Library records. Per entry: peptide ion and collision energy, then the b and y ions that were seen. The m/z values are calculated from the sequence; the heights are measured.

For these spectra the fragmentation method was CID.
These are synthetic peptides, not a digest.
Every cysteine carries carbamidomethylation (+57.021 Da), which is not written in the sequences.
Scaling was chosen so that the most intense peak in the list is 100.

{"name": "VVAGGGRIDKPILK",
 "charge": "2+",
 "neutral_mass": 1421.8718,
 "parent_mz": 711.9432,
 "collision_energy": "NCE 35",
 "ms2": {"1323.811": [1, "y13"],"1276.774": [6, "b13"],"1224.742": [7, "y12"],"1163.690": [19, "b12"],"1153.705": [3, "y11"],"1096.684": [3, "y10"],"1050.605": [1, "b11"],"1039.662": [1, "y9"],"982.641": [1, "y8"],"953.553": [42, "b10"],"826.540": [29, "y7"],"825.458": [100, "b9"],"713.456": [1, "y6"],"662.409": [4, "y13++"],"638.890": [11, "b13++"],"612.875": [16, "y12++"],"598.429": [52, "y5"],"597.347": [5, "b7"],"582.348": [5, "b12++"],"577.356": [4, "y11++"],"548.846": [5, "y10++"],"525.806": [6, "b11++"],"520.335": [1, "y9++"],"477.280": [1, "b10++"],"470.334": [23, "y4"],"441.246": [1, "b6"],"413.233": [1, "b9++"],"384.224": [1, "b5"],"373.281": [2, "y3"],"327.203": [1, "b4"],"299.177": [1, "b7++"],"270.181": [1, "b3"],"260.197": [6, "y2"],"199.144": [1, "b2"]}}

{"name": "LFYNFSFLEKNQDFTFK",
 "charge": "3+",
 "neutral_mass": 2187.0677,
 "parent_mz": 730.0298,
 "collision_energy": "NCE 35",
 "ms2": {"1416.716": [1, "y11"],"1289.656": [1, "b10"],"1269.647": [1, "y10"],"1161.562": [1, "b9"],"1156.563": [1, "y9"],"1037.999": [9, "y16++"],"1032.519": [1, "b8"],"1027.521": [1, "y8"],"964.465": [100, "y15++"],"947.954": [1, "b15++"],"919.435": [1, "b7"],"899.426": [1, "y7"],"882.933": [11, "y14++"],"825.912": [6, "y13++"],"823.896": [1, "b13++"],"785.383": [1, "y6"],"772.366": [1, "b6"],"766.383": [1, "b12++"],"752.378": [7, "y12++"],"708.862": [2, "y11++"],"702.353": [1, "b11++"],"685.334": [1, "b5"],"657.324": [1, "y5"],"645.332": [1, "b10++"],"635.327": [1, "y10++"],"578.785": [1, "y9++"],"542.297": [2, "y4"],"538.266": [1, "b4"],"514.264": [1, "y8++"],"450.217": [1, "y7++"],"424.223": [1, "b3"],"395.229": [1, "y3"],"393.195": [1, "y6++"],"294.181": [1, "y2"],"261.160": [6, "b2"]}}

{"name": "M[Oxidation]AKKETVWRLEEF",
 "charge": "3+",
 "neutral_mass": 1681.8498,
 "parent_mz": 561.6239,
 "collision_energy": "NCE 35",
 "ms2": {"1336.690": [1, "y10"],"1208.595": [1, "y9"],"1079.552": [1, "y8"],"990.508": [1, "b8"],"978.504": [2, "y7"],"879.436": [22, "y6"],"804.428": [2, "b7"],"768.414": [4, "y12++"],"759.393": [100, "b12++"],"732.896": [3, "y11++"],"705.360": [3, "b6"],"694.871": [41, "b11++"],"693.357": [5, "y5"],"668.848": [1, "y10++"],"630.350": [7, "b10++"],"604.312": [2, "b5"],"573.808": [4, "b9++"],"540.280": [36, "y8++"],"537.255": [1, "y4"],"495.758": [2, "b8++"],"489.756": [1, "y7++"],"475.270": [1, "b4"],"440.222": [1, "y6++"],"424.171": [1, "y3"],"402.718": [6, "b7++"],"353.184": [3, "b6++"],"347.182": [1, "y5++"],"347.175": [1, "b3"],"302.660": [1, "b5++"],"295.129": [2, "y2"],"238.138": [1, "b4++"],"219.080": [1, "b2"],"174.091": [1, "b3++"],"166.086": [5, "y1"]}}

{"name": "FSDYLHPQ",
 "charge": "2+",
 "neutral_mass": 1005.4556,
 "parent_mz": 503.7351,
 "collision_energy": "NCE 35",
 "ms2": {"860.394": [11, "b7"],"859.394": [27, "y7"],"772.362": [100, "y6"],"763.341": [20, "b6"],"657.336": [23, "y5"],"626.282": [10, "b5"],"513.198": [4, "b4"],"494.272": [69, "y4"],"430.701": [2, "b7++"],"430.201": [2, "y7++"],"386.685": [1, "y6++"],"382.174": [3, "b6++"],"381.188": [21, "y3"],"350.135": [15, "b3"],"329.171": [1, "y5++"],"244.129": [22, "y2"],"235.108": [33, "b2"],"147.076": [1, "y1"]}}

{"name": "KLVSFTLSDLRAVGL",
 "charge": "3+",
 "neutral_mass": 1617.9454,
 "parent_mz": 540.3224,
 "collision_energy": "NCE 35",
 "ms2": {"1260.731": [1, "b11"],"1191.673": [1, "y11"],"1104.630": [1, "b10"],"1044.605": [1, "y10"],"991.546": [3, "b9"],"943.557": [1, "y9"],"876.519": [1, "b8"],"830.473": [11, "y8"],"789.487": [8, "b7"],"744.433": [46, "b14++"],"743.441": [9, "y7"],"715.922": [100, "b13++"],"689.390": [1, "y13++"],"676.403": [7, "b6"],"666.388": [20, "b12++"],"630.869": [14, "b11++"],"628.414": [9, "y6"],"596.340": [1, "y11++"],"575.355": [3, "b5"],"552.819": [6, "b10++"],"522.806": [3, "y10++"],"515.330": [10, "y5"],"496.277": [1, "b9++"],"428.287": [1, "b4"],"415.740": [8, "y8++"],"395.247": [2, "b7++"],"359.229": [4, "y4"],"341.255": [3, "b3"],"338.705": [1, "b6++"],"314.711": [1, "y6++"],"288.192": [3, "y3"],"288.181": [3, "b5++"],"258.169": [1, "y5++"],"242.186": [1, "b2"],"189.123": [26, "y2"],"171.131": [2, "b3++"]}}

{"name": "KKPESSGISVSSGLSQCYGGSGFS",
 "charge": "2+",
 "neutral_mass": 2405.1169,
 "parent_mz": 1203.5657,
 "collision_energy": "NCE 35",
 "ms2": {"1187.627": [13, "b12"],"1162.483": [6, "y11"],"1151.044": [100, "b23++"],"1139.518": [21, "y23++"],"1100.595": [21, "b11"],"1077.510": [11, "b22++"],"1049.399": [44, "y10"],"1049.000": [44, "b21++"],"1013.563": [61, "b10"],"1005.483": [14, "b20++"],"976.973": [8, "b19++"],"962.367": [9, "y9"],"948.462": [12, "b18++"],"914.494": [14, "b9"],"834.309": [12, "y8"],"827.462": [32, "b8"],"714.378": [2, "b7"],"679.370": [1, "b14++"],"674.278": [10, "y7"],"657.357": [4, "b6"],"594.317": [1, "b12++"],"570.325": [4, "b5"],"511.215": [5, "y6"],"483.293": [5, "b4"],"454.193": [2, "y5"],"397.172": [1, "y4"]}}

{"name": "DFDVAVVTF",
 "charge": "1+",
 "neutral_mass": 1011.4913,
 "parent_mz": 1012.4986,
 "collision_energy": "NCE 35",
 "ms2": {"897.472": [1, "y8"],"847.420": [98, "b8"],"750.403": [1, "y7"],"746.372": [100, "b7"],"647.304": [71, "b6"],"635.376": [2, "y6"],"548.235": [17, "b5"],"536.308": [2, "y5"],"477.198": [5, "b4"],"465.271": [2, "y4"],"378.130": [2, "b3"]}}

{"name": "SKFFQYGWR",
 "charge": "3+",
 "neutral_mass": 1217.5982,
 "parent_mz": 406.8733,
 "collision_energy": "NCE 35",
 "ms2": {"858.414": [1, "b7"],"801.393": [3, "b6"],"709.342": [2, "y5"],"638.330": [22, "b5"],"581.283": [100, "y4"],"566.290": [6, "y8++"],"522.751": [5, "b8++"],"510.271": [10, "b4"],"502.243": [28, "y7++"],"429.711": [8, "b7++"],"428.709": [6, "y6++"],"418.220": [83, "y3"],"401.200": [46, "b6++"],"363.203": [12, "b3"],"361.198": [23, "y2"],"355.174": [9, "y5++"],"319.668": [95, "b5++"],"291.145": [24, "y4++"],"255.639": [3, "b4++"],"216.134": [14, "b2"],"209.614": [6, "y3++"],"182.105": [1, "b3++"],"181.103": [1, "y2++"],"175.119": [9, "y1"]}}

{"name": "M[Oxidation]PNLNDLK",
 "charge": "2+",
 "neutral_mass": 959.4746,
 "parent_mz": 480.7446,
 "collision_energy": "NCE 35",
 "ms2": {"814.376": [10, "b7"],"813.446": [11, "y7"],"716.394": [28, "y6"],"701.292": [94, "b6"],"602.351": [9, "y5"],"586.265": [2, "b5"],"489.267": [10, "y4"],"472.222": [100, "b4"],"407.227": [6, "y7++"],"375.224": [9, "y3"],"359.138": [5, "b3"],"260.197": [83, "y2"],"245.137": [9, "y4++"],"245.095": [9, "b2"],"147.113": [7, "y1"]}}

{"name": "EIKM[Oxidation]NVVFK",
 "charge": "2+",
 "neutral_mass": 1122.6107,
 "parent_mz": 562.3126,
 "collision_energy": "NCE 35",
 "ms2": {"994.575": [1, "y8"],"977.512": [6, "b8"],"881.491": [12, "y7"],"830.444": [4, "b7"],"753.396": [24, "y6"],"731.376": [3, "b6"],"632.307": [1, "b5"],"606.361": [11, "y5"],"518.264": [5, "b4"],"497.791": [100, "y8++"],"492.318": [3, "y4"],"489.260": [2, "b8++"],"441.249": [32, "y7++"],"415.726": [1, "b7++"],"393.250": [11, "y3"],"371.229": [2, "b3"],"366.191": [1, "b6++"],"294.181": [23, "y2"],"243.134": [2, "b2"]}}